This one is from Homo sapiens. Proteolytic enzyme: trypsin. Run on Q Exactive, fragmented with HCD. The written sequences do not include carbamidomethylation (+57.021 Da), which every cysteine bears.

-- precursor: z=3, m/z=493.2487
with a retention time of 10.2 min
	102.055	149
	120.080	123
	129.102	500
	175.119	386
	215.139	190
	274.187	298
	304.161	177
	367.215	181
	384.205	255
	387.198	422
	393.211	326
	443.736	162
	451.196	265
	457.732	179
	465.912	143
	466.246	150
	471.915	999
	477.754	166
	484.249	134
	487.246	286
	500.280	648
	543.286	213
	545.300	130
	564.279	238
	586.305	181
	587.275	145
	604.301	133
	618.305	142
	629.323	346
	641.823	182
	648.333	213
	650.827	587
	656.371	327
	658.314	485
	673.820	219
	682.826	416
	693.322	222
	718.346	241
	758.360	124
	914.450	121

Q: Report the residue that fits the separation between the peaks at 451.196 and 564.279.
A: Subtraction gives 113.083, which matches the residue mass of leucine or isoleucine (L/I) (113.084).

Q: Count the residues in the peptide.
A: Its length is 11 residues.

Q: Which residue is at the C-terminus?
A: Arginine, written R.

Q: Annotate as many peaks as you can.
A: 102.06 = imm(E), 175.12 = y1, 215.14 = a2, 304.16 = y2, 384.21 = b6-H2O++, 387.20 = y3-CH4SO, 393.21 = b6++, 451.20 = y3, 457.73 = b7++, 471.92 = precursor-CH4SO+++, 487.25 = precursor-H2O+++, 500.28 = y4-CH4SO, 543.29 = internal-EREK, 564.28 = y4, 586.31 = y9-CH4SO++, 618.31 = y9++, 629.32 = y5-CH4SO, 650.83 = y10-CH4SO++, 656.37 = b5, 673.82 = y10-H2O++, 682.83 = y10++, 693.32 = y5, 914.45 = b7

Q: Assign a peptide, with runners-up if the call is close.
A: {"IEREKEELM(+15.99)ER": "high, 99%"}

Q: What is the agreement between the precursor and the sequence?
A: The calculated m/z equals 493.2487; accordingly, the error equals 0.0 ppm.

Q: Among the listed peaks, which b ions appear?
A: b5, b6 and b7.